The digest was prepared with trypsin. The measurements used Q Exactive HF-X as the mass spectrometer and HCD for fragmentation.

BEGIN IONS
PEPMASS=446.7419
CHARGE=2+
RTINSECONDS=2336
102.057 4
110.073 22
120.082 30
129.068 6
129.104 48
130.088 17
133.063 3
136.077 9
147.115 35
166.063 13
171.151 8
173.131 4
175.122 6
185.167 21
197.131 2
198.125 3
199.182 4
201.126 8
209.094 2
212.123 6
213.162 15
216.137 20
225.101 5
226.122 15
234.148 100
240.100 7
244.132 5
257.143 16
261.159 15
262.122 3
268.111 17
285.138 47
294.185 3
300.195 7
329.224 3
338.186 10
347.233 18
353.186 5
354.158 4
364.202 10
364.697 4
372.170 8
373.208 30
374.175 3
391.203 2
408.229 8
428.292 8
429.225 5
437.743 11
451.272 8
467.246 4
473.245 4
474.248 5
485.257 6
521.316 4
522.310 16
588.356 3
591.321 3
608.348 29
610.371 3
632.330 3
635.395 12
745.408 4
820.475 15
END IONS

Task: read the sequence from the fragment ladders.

The 2+ precursor ion, m/z 446.7419, has neutral mass 891.469 Da.

y series, C-terminal residue first, counted from water plus a proton (19.018):
y1 147.115: +128.097 = K
y2 261.159: +114.044 = N
y3 408.229: +147.070 = F
y4 521.316: +113.087 = L/I
y5 608.348: +87.032 = S
y6 745.408: +137.060 = H
Subtract the last y ion from the whole peptide (MH+): 147.07 = F

Reading the b ions from the N-terminus, with a proton (1.007) as the start:
b2 285.138: +284.131 = a gap that could be F + H
b3 372.170: +87.032 = S
b4 485.257: +113.087 = L/I
b5 632.330: +147.073 = F
MH+ less water exceeds the last b ion by 242.14, corresponding to a gap that could be E + L/I, or K + N

The spectrum is assigned to FHSLFNK, calculated mass 891.460 Da. Caveat: nothing in these steps tells L from I.

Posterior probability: 0.99
Peak assignments: y1-H2O at 129.10 | b2 at 285.14 | y1 at 147.12 | y6^2 at 373.21 | Imm-F at 120.08 | y5 at 608.35 | Imm-H at 110.07 | y1-NH3 at 130.09 | a2 at 257.14 | y2 at 261.16 | y6-H2O^2 at 364.20 | internal HSL at 338.19 | y3 at 408.23 | b3 at 372.17 | b4 at 485.26 | y2-NH3 at 244.13 | b3-H2O at 354.16 | b4-H2O at 467.25 | y6-NH3^2 at 364.70 | y4 at 521.32 | y6 at 745.41 | b5 at 632.33 | y5-NH3 at 591.32 | y3-NH3 at 391.20